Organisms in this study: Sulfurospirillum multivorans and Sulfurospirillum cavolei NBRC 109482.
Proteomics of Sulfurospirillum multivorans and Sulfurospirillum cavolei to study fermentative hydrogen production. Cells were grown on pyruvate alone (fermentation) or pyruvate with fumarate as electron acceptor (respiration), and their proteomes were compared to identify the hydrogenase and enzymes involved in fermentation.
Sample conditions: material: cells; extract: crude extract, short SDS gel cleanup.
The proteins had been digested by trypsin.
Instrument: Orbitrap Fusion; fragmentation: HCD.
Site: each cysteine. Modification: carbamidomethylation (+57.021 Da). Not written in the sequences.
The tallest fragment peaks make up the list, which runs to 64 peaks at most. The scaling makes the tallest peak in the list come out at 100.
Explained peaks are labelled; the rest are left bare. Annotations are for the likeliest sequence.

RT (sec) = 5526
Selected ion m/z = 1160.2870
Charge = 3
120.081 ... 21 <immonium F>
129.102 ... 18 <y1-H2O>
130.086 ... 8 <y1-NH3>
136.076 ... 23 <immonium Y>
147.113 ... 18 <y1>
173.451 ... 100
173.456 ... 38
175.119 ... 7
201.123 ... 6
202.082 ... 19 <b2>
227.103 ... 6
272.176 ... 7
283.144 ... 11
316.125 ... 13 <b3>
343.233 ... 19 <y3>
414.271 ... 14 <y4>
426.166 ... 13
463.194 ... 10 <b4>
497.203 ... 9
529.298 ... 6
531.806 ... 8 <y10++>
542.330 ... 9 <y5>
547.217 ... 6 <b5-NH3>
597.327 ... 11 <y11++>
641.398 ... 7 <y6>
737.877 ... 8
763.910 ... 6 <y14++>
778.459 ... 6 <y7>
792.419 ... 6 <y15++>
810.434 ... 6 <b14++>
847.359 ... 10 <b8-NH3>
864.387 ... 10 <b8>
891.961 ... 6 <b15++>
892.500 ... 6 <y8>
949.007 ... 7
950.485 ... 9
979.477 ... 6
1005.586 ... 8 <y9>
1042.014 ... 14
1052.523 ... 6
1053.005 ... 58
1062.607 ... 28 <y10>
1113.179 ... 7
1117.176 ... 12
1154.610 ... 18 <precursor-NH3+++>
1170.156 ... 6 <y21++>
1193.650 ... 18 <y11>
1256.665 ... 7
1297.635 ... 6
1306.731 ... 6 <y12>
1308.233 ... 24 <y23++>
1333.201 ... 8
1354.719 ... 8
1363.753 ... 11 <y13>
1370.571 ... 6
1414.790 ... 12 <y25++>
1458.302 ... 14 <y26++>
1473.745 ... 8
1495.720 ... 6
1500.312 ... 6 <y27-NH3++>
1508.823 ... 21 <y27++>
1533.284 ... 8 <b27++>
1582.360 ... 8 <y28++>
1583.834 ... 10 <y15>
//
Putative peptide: SNNFTSNVYIRPLIYLGYGIMGLNHVQAPVK
Chance of being right: 99%
Modified residues: none
Molecular formula: C160H248N42O43S
Precursor error: +4.6 ppm
Explained intensity: 55%
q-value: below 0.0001
Species: Sulfurospirillum multivorans
Stretches of unproven order: S1-N2, N7-V8, Y9-I10, R11-I14, P29-V30